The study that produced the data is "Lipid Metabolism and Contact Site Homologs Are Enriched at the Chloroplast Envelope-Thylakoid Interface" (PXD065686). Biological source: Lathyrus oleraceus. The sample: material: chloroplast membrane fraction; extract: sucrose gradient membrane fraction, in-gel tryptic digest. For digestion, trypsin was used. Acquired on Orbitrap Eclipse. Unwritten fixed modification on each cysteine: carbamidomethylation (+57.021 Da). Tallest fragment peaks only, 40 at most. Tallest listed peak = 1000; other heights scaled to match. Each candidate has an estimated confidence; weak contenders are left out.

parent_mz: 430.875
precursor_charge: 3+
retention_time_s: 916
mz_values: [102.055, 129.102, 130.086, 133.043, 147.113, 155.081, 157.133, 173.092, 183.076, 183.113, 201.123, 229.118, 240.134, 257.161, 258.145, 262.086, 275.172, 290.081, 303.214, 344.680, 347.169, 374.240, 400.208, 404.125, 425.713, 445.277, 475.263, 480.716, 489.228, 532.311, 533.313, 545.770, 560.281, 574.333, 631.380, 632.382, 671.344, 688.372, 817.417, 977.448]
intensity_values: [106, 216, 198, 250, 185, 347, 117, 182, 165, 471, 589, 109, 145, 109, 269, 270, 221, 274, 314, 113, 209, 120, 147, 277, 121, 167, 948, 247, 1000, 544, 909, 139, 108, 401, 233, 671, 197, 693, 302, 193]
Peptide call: EAICENVGDRK
Posterior probability: 99%
Modified residues: only the fixed ones
Molecular formula: C51H87N17O20S
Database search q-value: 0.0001
Measured neutral mass: 1289.603 Da
Interpreted peaks: 102.06 = a(1); 129.10 = y(1)-H2O; 130.09 = y(1)-NH3; 133.04 = imm. C(cam); 147.11 = y(1); 173.09 = a(2); 183.08 = b(2)-H2O; 262.09 = int. CE-CO; 290.08 = int. CE; 303.21 = y(2); 400.21 = y(7)-H2O^2; 404.13 = int. CEN; 475.26 = y(4); 480.72 = y(8)-NH3^2; 489.23 = y(8)^2; 545.77 = y(9)^2; 574.33 = y(5); 671.34 = y(6)-NH3; 688.37 = y(6); 817.42 = y(7); 977.45 = y(8)
Probable co-eluting peptide: EVVSAVQK, 2+, precursor 430.25. Ions: 229.12 = b(2); 275.17 = y(2); 374.24 = y(3); 445.28 = y(4); 532.31 = y(5); 631.38 = y(6)